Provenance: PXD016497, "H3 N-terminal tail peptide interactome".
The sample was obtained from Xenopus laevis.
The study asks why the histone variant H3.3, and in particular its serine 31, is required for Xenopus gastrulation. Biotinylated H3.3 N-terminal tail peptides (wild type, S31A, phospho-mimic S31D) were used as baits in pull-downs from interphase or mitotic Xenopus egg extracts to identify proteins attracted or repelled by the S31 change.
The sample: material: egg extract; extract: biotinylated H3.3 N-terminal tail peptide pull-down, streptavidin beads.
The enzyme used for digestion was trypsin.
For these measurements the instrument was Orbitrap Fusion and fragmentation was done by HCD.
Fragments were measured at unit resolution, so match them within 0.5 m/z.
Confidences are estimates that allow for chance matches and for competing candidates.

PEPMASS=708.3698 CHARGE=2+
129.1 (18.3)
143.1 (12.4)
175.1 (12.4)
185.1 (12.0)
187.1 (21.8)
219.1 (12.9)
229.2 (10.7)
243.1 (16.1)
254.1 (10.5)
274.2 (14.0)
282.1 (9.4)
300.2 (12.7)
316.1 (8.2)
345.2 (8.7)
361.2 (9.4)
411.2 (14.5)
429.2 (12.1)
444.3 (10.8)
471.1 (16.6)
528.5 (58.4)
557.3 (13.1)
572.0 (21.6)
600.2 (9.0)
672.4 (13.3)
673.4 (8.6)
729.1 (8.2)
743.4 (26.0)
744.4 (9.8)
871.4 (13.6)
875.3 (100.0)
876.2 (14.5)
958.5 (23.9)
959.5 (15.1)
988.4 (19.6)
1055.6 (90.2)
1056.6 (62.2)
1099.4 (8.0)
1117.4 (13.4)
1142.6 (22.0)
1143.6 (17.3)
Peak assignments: y1 +R 175.1, y3 +VA 345.2, y4 +V 444.3, y5 +I 557.3, y6 +D 672.4, y7 +A 743.4, y8 +Q 871.4, y9 +S 958.5, y10 +P 1055.6, y10++ 528.5, y11 +S 1142.6, y11++ 572.0, b2 +AA 143.1, b3 +M 274.2, b4 +S 361.2, y2-NH3 229.2, y9 M+1 959.5, y10 M+1 1056.6, y11 M+1 1143.6
Peptide matches:
* AAMSPSQADIVVAR (confidence 0.99)
Modifications: none | Matched intensity: 56% | Cleavages seen: 11 of 13 | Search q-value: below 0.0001 | Order taken from the database: V12-A13